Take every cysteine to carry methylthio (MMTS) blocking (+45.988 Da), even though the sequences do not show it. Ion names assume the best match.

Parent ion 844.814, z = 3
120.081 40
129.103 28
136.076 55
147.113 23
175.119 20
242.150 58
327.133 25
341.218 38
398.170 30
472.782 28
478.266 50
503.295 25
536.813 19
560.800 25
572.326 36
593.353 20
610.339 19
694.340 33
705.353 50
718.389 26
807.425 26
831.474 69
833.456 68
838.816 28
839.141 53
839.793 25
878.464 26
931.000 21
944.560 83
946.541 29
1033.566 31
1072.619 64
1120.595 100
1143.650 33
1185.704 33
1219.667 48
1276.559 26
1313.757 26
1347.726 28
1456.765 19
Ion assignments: y1+ (175.119), y4+ (503.295), y6+ (705.353), y7+ (833.456), y8+ (946.541), y9+ (1033.566), y10+ (1120.595), y10++ (560.800), y11+ (1219.667), y11++ (610.339), y12+ (1347.726), b6+ (718.389), b7+ (831.474), b8+ (944.560), b8++ (472.782), b9+ (1072.619), b9++ (536.813), b10+ (1185.704), b10++ (593.353), b11+ (1313.757), p-H2O+++ (838.816), p-NH3+++ (839.141), int IQ (242.150), int LQV (341.218), F immonium (120.081)
Likeliest peptide: [Acetyl]-STFRLALIQLQVSSIKSDNITR
Estimated probability: 0.99
Other possibilities: nothing close
Monoisotopic mass: 2531.4071 Da | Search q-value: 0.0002 | Observed mass: 2531.420 Da

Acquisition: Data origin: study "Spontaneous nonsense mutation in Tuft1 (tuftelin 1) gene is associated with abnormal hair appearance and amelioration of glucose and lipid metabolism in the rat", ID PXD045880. The sample was obtained from Rattus norvegicus. Sample details: strain: BXH6 recombinant inbred; material: liver; genotype: Tuft1 nonsense mutant. The proteins had been digested by trypsin. The mass spectrometer used was Orbitrap Exploris 480, with HCD as the fragmentation method.